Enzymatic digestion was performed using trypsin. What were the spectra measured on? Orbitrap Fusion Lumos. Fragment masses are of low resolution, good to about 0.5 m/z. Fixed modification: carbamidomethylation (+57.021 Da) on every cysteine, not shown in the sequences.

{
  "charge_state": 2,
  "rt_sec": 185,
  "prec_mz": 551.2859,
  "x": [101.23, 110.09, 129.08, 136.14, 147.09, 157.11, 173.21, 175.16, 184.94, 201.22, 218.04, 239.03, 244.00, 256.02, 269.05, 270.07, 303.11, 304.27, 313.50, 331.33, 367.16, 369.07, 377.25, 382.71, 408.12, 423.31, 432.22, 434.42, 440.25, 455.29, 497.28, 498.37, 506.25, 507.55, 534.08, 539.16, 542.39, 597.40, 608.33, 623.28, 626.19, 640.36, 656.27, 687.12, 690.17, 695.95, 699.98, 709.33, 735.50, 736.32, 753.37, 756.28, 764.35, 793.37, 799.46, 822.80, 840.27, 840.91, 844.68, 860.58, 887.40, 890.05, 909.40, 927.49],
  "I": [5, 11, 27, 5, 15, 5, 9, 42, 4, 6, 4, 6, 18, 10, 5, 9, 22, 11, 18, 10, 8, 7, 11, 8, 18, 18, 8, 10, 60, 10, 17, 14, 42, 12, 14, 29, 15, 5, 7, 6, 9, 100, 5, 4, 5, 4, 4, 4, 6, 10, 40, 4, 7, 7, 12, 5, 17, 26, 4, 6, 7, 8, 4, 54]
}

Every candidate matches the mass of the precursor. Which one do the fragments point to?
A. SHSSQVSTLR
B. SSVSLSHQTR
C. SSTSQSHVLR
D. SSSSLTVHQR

Option D: SSSSLTVHQR.

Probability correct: 0.99
Annotation:
640.36: y5+
440.25: y3+
927.49: y8+
175.16: y1+ or b2+
753.37: y6+
539.16: y4+
303.11: y2+
244.00: b3-H2O+
423.31: y3-NH3+
840.27: y7+
542.39: prec-H2O++
147.09: a2+
799.46: b8+
377.25: y6++
110.09: Imm-H
331.33: b4-H2O+
736.32: y6-NH3+
623.28: y5-NH3+
735.50: y6-H2O+